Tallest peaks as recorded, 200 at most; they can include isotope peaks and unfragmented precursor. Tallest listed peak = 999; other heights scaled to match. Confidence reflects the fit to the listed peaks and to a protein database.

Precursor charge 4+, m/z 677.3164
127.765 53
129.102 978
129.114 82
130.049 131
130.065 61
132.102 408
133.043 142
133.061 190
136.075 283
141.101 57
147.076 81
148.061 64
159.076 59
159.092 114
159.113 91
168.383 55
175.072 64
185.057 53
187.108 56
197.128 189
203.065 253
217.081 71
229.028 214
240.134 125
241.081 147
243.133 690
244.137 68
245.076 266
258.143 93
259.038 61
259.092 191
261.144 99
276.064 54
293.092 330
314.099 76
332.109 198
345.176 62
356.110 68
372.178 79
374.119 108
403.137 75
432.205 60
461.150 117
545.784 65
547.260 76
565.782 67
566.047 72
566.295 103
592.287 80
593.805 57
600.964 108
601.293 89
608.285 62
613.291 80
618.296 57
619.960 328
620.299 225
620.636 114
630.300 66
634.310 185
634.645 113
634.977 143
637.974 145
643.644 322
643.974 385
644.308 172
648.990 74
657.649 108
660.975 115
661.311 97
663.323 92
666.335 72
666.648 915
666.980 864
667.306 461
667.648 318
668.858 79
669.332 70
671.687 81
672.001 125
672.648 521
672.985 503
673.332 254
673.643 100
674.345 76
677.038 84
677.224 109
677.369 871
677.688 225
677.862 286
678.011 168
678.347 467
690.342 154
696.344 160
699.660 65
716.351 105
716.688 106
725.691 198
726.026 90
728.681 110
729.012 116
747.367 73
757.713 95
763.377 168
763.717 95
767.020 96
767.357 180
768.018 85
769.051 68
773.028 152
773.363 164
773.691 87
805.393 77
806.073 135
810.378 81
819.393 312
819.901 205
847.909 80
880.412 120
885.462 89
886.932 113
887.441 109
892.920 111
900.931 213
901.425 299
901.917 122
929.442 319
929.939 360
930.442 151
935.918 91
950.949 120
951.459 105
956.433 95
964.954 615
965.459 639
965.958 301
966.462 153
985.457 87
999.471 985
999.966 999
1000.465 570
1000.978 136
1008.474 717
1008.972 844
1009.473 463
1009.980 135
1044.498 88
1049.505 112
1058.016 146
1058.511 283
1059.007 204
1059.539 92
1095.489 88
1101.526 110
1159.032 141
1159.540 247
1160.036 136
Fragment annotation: y1 +L = 132.10 | y2 +E = 261.14 | b2 +KE = 258.14 | b3 +S = 345.18 | b4 +S = 432.21 | b16 2+ = 819.39 | b17 2+ +Y = 900.93 | b17 3+ = 600.96 | b18 2+ +G = 929.44 | b18 3+ = 619.96 | b19 2+ +A = 964.95 | b19 3+ = 643.64 | b20 2+ +S = 1008.47 | b20 3+ = 672.65 | b21 2+ +V = 1058.02 | b22 2+ +S = 1101.53 | b23 2+ +D = 1159.03 | b23 3+ = 773.03 | y2-H2O = 243.13 | y3-H2O = 372.18 | b2-H2O = 240.13 | b16-H2O 2+ = 810.38 | b19-NH3 2+ = 956.43 | b20-H2O 2+ = 999.47 | b21-NH3 2+ = 1049.51 | int. SDE-H2O = 314.10 | int. SDE = 332.11 | int. DEE-H2O = 356.11 | int. DEE = 374.12 | int. SDEE = 461.15 | imm R = 129.11 | imm Y = 136.08 | y2-H2O isotope = 244.14 | b17 3+ isotope = 601.29 | b18 3+ isotope = 620.30 | b18 3+ 2nd isotope = 620.64 | b19 3+ isotope = 643.97 | b19 3+ 2nd isotope = 644.31 | b20 3+ isotope = 672.99 | b23 3+ isotope = 773.36 | b23 3+ 2nd isotope = 773.69 | b16 2+ isotope = 819.90 | b17 2+ isotope = 901.43 | b18 2+ isotope = 929.94 | b18 2+ 2nd isotope = 930.44 | b19 2+ isotope = 965.46 | b19 2+ 2nd isotope = 965.96 | b19 2+ 3rd isotope = 966.46 | b20-H2O 2+ isotope = 999.97 | b20-H2O 2+ 2nd isotope = 1000.47 | b20 2+ isotope = 1008.97 | b20 2+ 2nd isotope = 1009.47 | b20 2+ 3rd isotope = 1009.98 | b21 2+ isotope = 1058.51 | b21 2+ 2nd isotope = 1059.01 | b23 2+ isotope = 1159.54 | b23 2+ 2nd isotope = 1160.04
Proposed peptide: KESSPSGSKSQRYSGAYGASVSDEEL (prob. 0.90)
Modifications: none
Molecular formula: C112H176N32O46
Monoisotopic mass: 2705.2416 Da
Precursor error: -1.9 ppm
Intensity explained: 51%
Bonds covered: 13 of 25
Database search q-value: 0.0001
Species: Homo sapiens
Precursor neutral mass: 2705.236 Da
Order taken from the database: K1-E2, P5-A16

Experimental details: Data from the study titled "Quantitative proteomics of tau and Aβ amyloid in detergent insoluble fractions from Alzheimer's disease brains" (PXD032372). The origin of the sample is Homo sapiens. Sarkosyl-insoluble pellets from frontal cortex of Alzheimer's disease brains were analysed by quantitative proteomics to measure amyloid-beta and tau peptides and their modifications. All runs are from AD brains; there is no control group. Sample conditions: material: frontal cortex; clinical group: Alzheimer's disease. The peptides come from proteins digested with Lys-N. Run on Orbitrap Eclipse, fragmented with HCD.